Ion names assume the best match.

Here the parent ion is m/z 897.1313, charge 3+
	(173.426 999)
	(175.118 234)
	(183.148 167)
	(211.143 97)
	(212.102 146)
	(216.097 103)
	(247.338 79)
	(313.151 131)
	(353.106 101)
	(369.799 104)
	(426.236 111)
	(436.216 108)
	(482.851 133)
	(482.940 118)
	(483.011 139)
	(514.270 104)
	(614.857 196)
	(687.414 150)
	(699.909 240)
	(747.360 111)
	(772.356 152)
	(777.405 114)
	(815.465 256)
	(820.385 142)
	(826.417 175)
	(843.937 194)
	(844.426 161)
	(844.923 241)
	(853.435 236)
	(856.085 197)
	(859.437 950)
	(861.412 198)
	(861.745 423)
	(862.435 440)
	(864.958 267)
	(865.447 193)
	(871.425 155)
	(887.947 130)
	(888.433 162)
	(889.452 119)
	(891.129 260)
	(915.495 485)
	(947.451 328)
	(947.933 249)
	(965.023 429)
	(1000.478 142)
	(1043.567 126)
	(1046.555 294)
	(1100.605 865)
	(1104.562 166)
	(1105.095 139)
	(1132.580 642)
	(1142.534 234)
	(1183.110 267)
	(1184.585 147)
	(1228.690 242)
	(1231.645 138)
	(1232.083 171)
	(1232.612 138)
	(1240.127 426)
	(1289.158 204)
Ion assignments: 175.12 is y(1)+ | 183.15 is a(2)+ | 211.14 is b(2)+ | 212.10 is PN internal | 216.10 is NT internal | 313.15 is PNT internal | 426.24 is b(4)+ | 614.86 is y(11)++ | 687.41 is y(6)+ | 699.91 is y(13)++ | 815.47 is y(7)+ | 859.44 is y(24)+++ | 864.96 is y(16)++ | 888.43 is b(17)++ | 891.13 is p-H2O+++ | 915.50 is y(17)++ | 965.02 is y(18)++ | 1043.57 is y(9)+ | 1046.56 is y(19)++ | 1100.61 is y(10)+ | 1132.58 is y(21)++ | 1183.11 is y(22)++ | 1228.69 is y(11)+ | 1240.13 is y(23)++
ID: LPNTGDYVTTNDGLKGEVQSVNVLR (very high, 99%)
Monoisotopic mass: 2688.3719 Da
Precursor error: +0.1 ppm
Intensity explained: 50%
Source protein: Stage 0 sporulation family protein (WMQ36_01480, A0ABV1CZR4)
Location: 219-243
Neutral mass: 2688.372 Da
Residues whose order the peaks leave open: G5-D6, T10-D12, G13-L14, S20-L24

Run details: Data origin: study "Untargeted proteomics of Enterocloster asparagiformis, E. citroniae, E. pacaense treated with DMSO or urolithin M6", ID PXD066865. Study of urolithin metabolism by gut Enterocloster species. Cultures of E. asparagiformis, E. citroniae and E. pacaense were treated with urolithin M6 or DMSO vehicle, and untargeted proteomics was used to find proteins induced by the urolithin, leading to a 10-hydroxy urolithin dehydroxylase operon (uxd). Conditions of this sample: material: cell lysate; treatment: vehicle (DMSO); time: 4 h. Proteolytic enzyme: trypsin. Tandem mass spectra were obtained on Orbitrap Fusion.